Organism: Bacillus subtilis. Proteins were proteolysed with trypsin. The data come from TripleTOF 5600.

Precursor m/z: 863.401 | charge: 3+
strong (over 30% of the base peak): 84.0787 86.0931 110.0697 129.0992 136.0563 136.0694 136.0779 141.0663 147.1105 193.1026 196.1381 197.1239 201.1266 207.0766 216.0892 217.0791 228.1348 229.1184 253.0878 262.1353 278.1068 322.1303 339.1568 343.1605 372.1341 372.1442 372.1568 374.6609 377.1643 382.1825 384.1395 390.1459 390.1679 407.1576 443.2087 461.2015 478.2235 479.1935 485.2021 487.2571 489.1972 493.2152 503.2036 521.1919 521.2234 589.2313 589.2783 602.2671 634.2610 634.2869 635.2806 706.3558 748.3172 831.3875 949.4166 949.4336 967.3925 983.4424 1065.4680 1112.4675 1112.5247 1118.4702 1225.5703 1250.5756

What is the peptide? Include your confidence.
HDHMINTESANIIYNEVETDDK (confidence 99%)

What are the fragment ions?
110.0697 H immonium | 136.0779 Y immonium | 147.1105 y1 | 262.1353 y2 | 343.1605 int. NEV | 372.1442 b3-H2O | 374.6609 b6(2+) | 377.1643 y3 | 390.1459 b3 | 407.1576 int. YNE | 478.2235 y4 | 521.1919 b4 | 634.2869 b5 | 748.3172 b6 | 949.4166 y8 | 1112.4675 y9 | 1118.4702 b10-H2O | 1225.5703 y10

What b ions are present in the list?
b3, b4, b5 and b6.